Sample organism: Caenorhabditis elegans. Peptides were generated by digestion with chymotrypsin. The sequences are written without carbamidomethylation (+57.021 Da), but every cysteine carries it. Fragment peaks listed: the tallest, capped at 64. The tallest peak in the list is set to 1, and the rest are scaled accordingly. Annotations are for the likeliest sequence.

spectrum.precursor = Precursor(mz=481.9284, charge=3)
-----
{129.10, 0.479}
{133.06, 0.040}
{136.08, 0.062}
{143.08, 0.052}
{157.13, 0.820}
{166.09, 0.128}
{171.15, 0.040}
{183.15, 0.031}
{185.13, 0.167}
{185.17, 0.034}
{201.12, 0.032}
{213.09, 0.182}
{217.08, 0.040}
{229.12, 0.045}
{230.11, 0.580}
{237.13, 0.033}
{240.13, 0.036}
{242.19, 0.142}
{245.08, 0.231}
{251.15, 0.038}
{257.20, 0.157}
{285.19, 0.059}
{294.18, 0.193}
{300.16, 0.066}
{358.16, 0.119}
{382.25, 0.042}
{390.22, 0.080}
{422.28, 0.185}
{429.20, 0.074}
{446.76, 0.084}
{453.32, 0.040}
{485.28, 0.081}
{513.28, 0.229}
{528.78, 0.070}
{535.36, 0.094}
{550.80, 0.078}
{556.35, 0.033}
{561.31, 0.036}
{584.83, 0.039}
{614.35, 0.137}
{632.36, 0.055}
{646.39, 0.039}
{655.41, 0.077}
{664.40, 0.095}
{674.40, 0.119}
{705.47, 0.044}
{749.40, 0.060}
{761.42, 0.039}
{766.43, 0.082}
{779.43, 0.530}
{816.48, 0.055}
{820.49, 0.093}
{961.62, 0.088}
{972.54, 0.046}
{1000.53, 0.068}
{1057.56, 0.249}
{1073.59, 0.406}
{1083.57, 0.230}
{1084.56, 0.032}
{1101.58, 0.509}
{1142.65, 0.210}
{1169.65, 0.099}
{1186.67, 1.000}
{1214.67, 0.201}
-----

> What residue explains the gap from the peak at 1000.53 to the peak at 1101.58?
The interval measures 101.05 and matches threonine (T), residue mass 101.05.

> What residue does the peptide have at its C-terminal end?
Residue: asparagine (N).

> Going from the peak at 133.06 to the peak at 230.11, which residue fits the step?
Difference 97.05, in line with proline (P) (residue mass 97.05).

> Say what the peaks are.
- 133.06: y1
- 230.11: y2
- 513.28: b4
- 766.43: b6
- 1000.53: b8
- 1101.58: b9
- 1214.67: b10
- 213.09: y2-NH3
- 749.40: b6-NH3
- 1083.57: b9-H2O
- 1084.56: b9-NH3
- 485.28: a4
- 972.54: a8
- 1073.59: a9
- 1186.67: a10
- 136.08: imm(Y)

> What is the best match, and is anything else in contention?
RLNEPRYATLPN (0.99)

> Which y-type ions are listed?
y1 and y2.

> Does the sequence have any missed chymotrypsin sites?
2 altogether: after L2 and Y7.

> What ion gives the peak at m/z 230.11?
The peak at m/z 230.11 belongs to y2, i.e. the last 2 residues (PN), charge 1+.